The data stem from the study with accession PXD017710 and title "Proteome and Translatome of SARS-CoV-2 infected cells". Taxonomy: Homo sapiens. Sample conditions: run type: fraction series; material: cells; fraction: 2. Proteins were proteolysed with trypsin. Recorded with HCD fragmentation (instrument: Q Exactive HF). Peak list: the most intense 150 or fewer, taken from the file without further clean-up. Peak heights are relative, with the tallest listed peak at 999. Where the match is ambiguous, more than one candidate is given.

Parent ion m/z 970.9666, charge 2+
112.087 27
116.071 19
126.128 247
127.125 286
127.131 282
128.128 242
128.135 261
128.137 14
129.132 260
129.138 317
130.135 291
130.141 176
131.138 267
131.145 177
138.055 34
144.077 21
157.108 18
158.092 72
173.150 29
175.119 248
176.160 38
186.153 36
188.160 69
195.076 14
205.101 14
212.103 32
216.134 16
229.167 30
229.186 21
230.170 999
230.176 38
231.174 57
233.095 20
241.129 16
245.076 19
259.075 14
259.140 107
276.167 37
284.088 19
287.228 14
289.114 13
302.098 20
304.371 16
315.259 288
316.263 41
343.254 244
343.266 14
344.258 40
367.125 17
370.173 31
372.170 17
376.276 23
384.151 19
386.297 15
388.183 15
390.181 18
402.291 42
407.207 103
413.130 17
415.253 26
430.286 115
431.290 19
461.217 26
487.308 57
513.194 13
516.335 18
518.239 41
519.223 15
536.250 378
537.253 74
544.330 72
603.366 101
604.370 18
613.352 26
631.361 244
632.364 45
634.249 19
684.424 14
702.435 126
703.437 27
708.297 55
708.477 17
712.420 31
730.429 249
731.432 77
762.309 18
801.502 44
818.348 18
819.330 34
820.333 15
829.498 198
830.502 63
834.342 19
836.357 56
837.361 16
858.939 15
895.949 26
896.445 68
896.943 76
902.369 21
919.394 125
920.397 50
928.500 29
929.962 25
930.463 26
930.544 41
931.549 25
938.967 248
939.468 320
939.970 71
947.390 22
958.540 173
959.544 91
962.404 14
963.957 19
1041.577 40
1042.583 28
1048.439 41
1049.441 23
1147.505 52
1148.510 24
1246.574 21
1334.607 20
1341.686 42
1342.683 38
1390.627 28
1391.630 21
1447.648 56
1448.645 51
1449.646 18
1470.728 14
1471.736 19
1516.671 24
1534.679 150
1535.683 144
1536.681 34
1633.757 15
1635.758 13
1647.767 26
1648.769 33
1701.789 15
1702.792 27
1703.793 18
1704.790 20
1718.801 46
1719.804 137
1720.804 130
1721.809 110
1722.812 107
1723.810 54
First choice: (+229.16)-ISGGSVVEM(+15.99)QGDEMTR (99%)
Modifications: a TMT 6/10/11-plex tag on the N-terminus and oxidation on M9
Monoisotopic mass: 1939.9182 Da
Backbone bonds with an ion: 14 of 15
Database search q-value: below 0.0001
Source protein: Isocitrate dehydrogenase [NADP] cytoplasmic (IDH1, O75874)
Location: 5-20
Organism: Homo sapiens
Order taken from the database: G11-D12
Identified fragments: 230.170 = cleaved tag; 536.250 = y4; 939.468 = precursor-CH4SO²⁺ iso1; 129.138 = reporter; 130.135 = reporter; 315.259 = a1; 127.125 = reporter; 127.131 = reporter; 131.138 = reporter; 128.135 = reporter; 129.132 = reporter; 730.429 = b6; 938.967 = precursor-CH4SO²⁺; 175.119 = y1; 126.128 = reporter; 631.361 = b5; 343.254 = b1; 128.128 = reporter; 829.498 = b7; 131.145 = reporter; 130.141 = reporter; 958.540 = b8; 1534.679 = y15-CH4SO; 1535.683 = y15-CH4SO iso1; 702.435 = a6; 919.394 = y8-CH4SO; 430.286 = b2; 259.140 = y2-NH3; 407.207 = y3; 603.366 = a5; 959.544 = b8 iso1; 731.432 = b6 iso1; 537.253 = y4 iso1; 158.092 = y1-NH3; 544.330 = b4; 939.970 = precursor-CH4SO²⁺ iso2; 830.502 = b7 iso1; 231.174 = cleaved tag iso1; 487.308 = b3; 836.357 = y7; 1447.648 = y14-CH4SO; 708.297 = y6; 1147.505 = y10-CH4SO; 1448.645 = y14-CH4SO iso1; 920.397 = y8-CH4SO iso1; 632.364 = b5 iso1; 801.502 = a7; 402.291 = a2; 1341.686 = b12-CH4SO; 518.239 = y4-H2O; 930.544 = a8; 1048.439 = y9-CH4SO; 316.263 = a1 iso1; 1041.577 = b9-CH4SO; 344.258 = b1 iso1; 1342.683 = b12-CH4SO iso1; 276.167 = y2; 819.330 = y7-NH3; 1536.681 = y15-CH4SO iso2; 1648.769 = b14-H2O iso1; 712.420 = b6-H2O; 1390.627 = y13-CH4SO; 1042.583 = b9-CH4SO iso1; 112.087 = Imm-R-NH3; 703.437 = a6 iso1; 613.352 = b5-H2O; 1647.767 = b14-H2O; 931.549 = a8 iso1; 1148.510 = y10-CH4SO iso1; 1049.441 = y9-CH4SO iso1; 1246.574 = y11-CH4SO; 1391.630 = y13-CH4SO iso1; 302.098 = internal-GDE; 233.095 = internal-MT; 245.076 = internal-DE; 634.249 = y5-NH3; 284.088 = internal-GDE-H2O; 1471.736 = b13-CH4SO iso1; 431.290 = b2 iso1; 390.181 = y3-NH3; 516.335 = a4; 1449.646 = y14-CH4SO iso2; 604.370 = a5 iso1; 157.108 = y1-H2O; 818.348 = y7-H2O; 837.361 = y7 iso1; 519.223 = y4-NH3; 820.333 = y7-NH3 iso1; 128.137 = reporter; 1470.728 = b13-CH4SO; 205.101 = internal-MT-CO; 289.114 = internal-SGGS